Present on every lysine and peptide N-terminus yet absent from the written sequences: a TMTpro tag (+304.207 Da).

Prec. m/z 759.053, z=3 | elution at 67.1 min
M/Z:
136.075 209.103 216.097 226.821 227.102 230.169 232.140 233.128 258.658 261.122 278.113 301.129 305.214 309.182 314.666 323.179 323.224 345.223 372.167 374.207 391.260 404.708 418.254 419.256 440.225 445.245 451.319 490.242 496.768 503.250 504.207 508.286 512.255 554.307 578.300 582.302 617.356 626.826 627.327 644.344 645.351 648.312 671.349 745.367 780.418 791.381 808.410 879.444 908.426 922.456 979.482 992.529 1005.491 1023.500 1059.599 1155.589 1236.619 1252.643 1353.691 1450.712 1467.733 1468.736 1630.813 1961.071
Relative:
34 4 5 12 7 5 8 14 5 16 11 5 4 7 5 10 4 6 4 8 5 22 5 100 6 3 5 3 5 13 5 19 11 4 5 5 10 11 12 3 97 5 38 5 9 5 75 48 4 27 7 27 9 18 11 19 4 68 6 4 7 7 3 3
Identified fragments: y2 232.140; y3 345.223; y4 508.286; y5 671.349; y6^2+ 404.708; y7 879.444; y7^2+ 440.225; y8 992.529; y8^2+ 496.768; y9 1155.589; y9^2+ 578.300; y10 1252.643; y10^2+ 626.826; y11 1353.691; b1 419.256; b3 645.351; b4 808.410; b5 922.456; b6 1023.500; b10 1467.733; b4-17 791.381; b6-18 1005.491; b10-17 1450.712; a1 391.260; a3 617.356; a4 780.418; internal AH 209.103; internal NT 216.097; internal PE 227.102; internal PY-28 233.128; internal PY 261.122; internal YN 278.113; internal HY 301.129; internal AHY 372.167; internal PYL 374.207; internal PYLA 445.245; internal PEYN 504.207; internal PYLAH 582.302; internal PYLAHY 745.367; immonium Y 136.075; intact tag 305.214; y10^2+ isotope 627.327; b10 isotope 1468.736
Matches:
  NPEYNTPYLAHYYIGR (0.99)
Molecular formula: C100[13C]7H152N24[15N]2O29 | Share of listed intensity explained: 86% | Taxon: Bdellovibrio bacteriovorus | Residues whose order the peaks leave open: P2-E3, G15-R16

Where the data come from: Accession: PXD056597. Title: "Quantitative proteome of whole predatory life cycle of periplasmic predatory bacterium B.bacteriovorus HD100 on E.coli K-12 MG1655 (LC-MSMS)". Derived from Bdellovibrio bacteriovorus HD100. enzyme=trypsin. The spectra were recorded on Orbitrap Fusion Lumos.